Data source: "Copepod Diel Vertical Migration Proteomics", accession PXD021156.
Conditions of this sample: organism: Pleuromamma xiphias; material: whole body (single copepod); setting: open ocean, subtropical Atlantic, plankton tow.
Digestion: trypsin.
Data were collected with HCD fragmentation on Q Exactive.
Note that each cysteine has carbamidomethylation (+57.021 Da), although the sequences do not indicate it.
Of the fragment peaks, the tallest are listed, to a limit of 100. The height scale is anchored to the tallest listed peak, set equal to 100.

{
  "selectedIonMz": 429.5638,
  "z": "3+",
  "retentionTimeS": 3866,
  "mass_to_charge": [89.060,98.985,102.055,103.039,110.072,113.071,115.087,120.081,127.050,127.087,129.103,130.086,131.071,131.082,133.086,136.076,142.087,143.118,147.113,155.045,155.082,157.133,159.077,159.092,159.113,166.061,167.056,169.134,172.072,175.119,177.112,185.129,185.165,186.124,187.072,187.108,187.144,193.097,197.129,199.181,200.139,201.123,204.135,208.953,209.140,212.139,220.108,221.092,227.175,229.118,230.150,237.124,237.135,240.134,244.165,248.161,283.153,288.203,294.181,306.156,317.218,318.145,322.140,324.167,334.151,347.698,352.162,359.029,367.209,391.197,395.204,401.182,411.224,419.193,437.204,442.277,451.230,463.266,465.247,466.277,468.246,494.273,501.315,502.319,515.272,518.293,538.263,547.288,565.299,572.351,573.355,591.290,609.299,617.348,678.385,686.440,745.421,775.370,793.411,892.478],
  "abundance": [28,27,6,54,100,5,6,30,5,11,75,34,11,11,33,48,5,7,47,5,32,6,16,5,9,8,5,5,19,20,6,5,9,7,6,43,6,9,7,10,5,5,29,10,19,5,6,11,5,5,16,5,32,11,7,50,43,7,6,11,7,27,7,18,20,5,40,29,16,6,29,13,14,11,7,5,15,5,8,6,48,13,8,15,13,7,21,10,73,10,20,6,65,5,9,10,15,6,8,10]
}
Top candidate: unassigned
Precursor neutral mass: 1285.670 Da